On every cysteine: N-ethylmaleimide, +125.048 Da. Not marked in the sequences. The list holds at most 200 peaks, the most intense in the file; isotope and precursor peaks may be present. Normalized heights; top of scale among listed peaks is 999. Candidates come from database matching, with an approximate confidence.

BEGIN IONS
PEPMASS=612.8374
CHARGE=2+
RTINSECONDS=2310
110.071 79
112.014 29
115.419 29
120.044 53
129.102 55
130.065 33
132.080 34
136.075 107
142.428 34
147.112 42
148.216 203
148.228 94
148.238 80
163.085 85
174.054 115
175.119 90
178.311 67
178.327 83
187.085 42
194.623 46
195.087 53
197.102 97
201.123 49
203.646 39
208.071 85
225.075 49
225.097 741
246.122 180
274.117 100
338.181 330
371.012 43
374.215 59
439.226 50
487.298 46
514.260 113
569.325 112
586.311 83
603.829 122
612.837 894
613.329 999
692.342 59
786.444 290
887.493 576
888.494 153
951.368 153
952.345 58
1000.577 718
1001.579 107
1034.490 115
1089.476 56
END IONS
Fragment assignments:
ion	m/z
y1 +R	175.12
y4 +AGA	374.22
y5 +I	487.30
y8 +GEL	786.44
y9 +T	887.49
y10 +L	1000.58
y11 2+ +H	569.33
b2 +SH	225.10
b3 +L	338.18
b4 +T	439.23
a2	197.10
precursor-H2O 2+	603.83
precursor 2+	612.84
immonium H	110.07
y9 isotope	888.49
y10 isotope	1001.58
Suggested sequence: SHLTGELIAGAR
Estimated probability: 99%
Modifications: none | Error: -1.6 ppm | Backbone bonds with an ion: 7 of 11 | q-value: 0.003 | Measured neutral mass: 1223.660 Da | Cleavage: one end was not made by the enzyme | Order not fixed by the main ion series: G5-L7, A9-A11

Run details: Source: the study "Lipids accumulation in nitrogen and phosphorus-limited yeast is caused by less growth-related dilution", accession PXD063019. Species listed for the study: Yarrowia lipolytica and Rhodotorula toruloides. The sample: strain: IFO0880; material: cells; method: label-free data-dependent acquisition, Orbitrap Fusion Lumos. The protein sample was treated with trypsin for digestion. Fragmentation = HCD.